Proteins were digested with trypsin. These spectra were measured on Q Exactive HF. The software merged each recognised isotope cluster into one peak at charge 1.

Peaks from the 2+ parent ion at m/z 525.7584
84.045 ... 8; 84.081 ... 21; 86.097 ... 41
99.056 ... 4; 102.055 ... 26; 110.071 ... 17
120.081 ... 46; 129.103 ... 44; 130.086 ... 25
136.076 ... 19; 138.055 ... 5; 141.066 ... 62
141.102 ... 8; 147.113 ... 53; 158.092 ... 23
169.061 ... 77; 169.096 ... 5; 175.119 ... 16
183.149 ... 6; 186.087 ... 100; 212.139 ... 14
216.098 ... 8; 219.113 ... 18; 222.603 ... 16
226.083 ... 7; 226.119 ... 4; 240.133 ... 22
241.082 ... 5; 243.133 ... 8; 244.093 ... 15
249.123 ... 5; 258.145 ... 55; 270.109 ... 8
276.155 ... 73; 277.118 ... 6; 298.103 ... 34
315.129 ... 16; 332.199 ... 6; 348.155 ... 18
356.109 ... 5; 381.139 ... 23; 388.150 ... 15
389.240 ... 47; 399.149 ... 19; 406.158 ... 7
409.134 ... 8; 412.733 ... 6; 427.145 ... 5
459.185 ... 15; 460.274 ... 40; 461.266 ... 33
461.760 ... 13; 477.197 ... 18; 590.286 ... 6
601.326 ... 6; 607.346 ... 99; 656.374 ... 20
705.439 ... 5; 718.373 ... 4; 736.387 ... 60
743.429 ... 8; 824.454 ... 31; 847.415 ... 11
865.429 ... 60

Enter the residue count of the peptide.
9 residues.

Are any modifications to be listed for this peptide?
No reportable modification.

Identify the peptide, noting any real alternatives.
ANEEFAIEK (almost certain, 99%)

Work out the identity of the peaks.
- y1, 147.113
- y2, 276.155
- y3, 389.240
- y4, 460.274
- y5, 607.346
- y6, 736.387
- y7, 865.429
- b2, 186.087
- b3, 315.129
- y1-H2O, 129.103
- y1-NH3, 130.086
- y2-H2O, 258.145
- y6-H2O, 718.373
- y7-H2O, 847.415
- b2-NH3, 169.061
- b3-NH3, 298.103
- b4-NH3, 427.145
- a2, 158.092
- int NE-CO, 216.098
- int FA, 219.113
- int NE-H2O, 226.083
- int IE, 243.133
- int NE, 244.093
- int EF-CO, 249.123
- int EF, 277.118
- int FAI, 332.199
- int EFA, 348.155
- int EEF-H2O, 388.150
- int EEF, 406.158
- int EEFA, 477.197
- immonium E-H2O, 84.045
- immonium K-NH3, 84.081
- immonium L/I, 86.097
- immonium E, 102.055
- immonium F, 120.081

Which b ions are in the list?
b2 and b3.

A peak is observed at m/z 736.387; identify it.
For m/z 736.387, the assignment is y6: the last 6 residues (EFAIEK), charge 1+.

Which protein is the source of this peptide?
Vacuolar ATP synthase subunit E (BJF96_g3762, A0A2J8EQU3), residues 37 to 45.

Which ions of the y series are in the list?
y1, y2, y3, y4, y5, y6 and y7.